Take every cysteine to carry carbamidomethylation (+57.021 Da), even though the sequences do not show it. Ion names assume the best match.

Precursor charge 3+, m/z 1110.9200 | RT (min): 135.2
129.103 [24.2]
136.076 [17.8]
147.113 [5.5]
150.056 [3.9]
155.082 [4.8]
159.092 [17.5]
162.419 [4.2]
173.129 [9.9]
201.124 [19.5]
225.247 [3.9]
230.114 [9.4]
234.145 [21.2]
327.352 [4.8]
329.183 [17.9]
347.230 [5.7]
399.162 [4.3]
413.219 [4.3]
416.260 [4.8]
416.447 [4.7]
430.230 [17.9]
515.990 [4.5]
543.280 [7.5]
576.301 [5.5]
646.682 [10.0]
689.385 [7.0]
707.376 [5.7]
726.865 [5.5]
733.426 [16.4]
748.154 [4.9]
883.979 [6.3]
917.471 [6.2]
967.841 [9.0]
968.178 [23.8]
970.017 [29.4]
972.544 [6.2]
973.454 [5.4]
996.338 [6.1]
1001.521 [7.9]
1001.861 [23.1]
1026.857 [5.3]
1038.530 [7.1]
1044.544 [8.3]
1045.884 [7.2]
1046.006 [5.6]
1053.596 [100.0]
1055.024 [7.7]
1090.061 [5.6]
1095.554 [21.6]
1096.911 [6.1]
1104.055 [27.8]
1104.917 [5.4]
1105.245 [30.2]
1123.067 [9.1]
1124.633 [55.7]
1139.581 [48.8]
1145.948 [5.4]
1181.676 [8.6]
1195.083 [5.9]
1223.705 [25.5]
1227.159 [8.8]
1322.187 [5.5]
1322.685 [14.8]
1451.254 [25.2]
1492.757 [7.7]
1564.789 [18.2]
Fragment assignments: y1-18 129.103 | y1 147.113 | immonium W 159.092 | a2 173.129 | b2 201.124 | int(QT) 230.114 | y2 234.145 | b3 329.183 | y3 347.230 | b4 430.230 | y5 576.301 | y6 689.385 | y14^2 733.426 | y16^2 883.979 | y28^3 1001.521 | y28^3 M+1 1001.861 | b19-17^2 1046.006 | y10 1053.596 | b20-17^2 1095.554 | b20^2 1104.055 | prec-18^3 1104.917 | prec-17^3 1105.245 | y11 1124.633 | b21^2 1139.581 | y12 1223.705 | b13 1322.685 | y27^2 1451.254 | b28^2 1492.757 | b15 1564.789
Candidate: SIQTPQSHGTLTAELWDNKVAPPAVLNDISK (fairly confident, 90%)
Modifications: none
Theoretical neutral mass: 3329.7256 Da
Protein's organism: Homo sapiens
Observed mass: 3329.738 Da
Order taken from the database: S1-I2, P5-A13, E14-L15, W16-D17, N18-K19, P22-V25, N27-D28

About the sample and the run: Sample organism: Homo sapiens. Conditions of this sample: strain: K562; material: cytoplasmic fraction; extract: total protein; method: nanoLC-MS/MS Q Exactive Plus, data-dependent. Protein cleavage by trypsin. The fragmentation method was HCD.